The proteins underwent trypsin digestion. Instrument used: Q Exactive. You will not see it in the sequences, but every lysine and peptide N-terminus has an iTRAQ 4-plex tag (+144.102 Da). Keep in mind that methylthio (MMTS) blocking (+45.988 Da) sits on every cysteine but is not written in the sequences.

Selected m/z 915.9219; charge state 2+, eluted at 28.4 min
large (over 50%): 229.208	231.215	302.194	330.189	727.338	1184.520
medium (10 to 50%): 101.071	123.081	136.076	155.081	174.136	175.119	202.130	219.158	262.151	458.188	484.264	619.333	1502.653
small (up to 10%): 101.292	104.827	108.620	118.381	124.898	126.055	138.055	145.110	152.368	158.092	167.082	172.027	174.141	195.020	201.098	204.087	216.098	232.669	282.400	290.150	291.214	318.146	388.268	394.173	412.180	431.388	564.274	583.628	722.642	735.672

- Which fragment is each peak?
  101.071 imm. Q
136.076 imm. Y
145.110 tag ion
155.081 int PG
158.092 y1-17
174.136 a1
175.119 y1
202.130 b1
216.098 int SQ
262.151 y2
302.194 a2
318.146 int PGY
330.189 b2
458.188 int PSSAD
484.264 b4
564.274 y5
727.338 y6
1184.520 y11

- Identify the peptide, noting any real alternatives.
  GQPGYPSSADYSQSSR (confidence 99%)

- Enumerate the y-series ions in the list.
  y1, y2, y5, y6 and y11.

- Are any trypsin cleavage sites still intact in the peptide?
  No missed cleavages.

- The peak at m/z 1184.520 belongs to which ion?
  The peak at m/z 1184.520 comes from y11, that is, the last 11 residues (PSSADYSQSSR), charge 1+.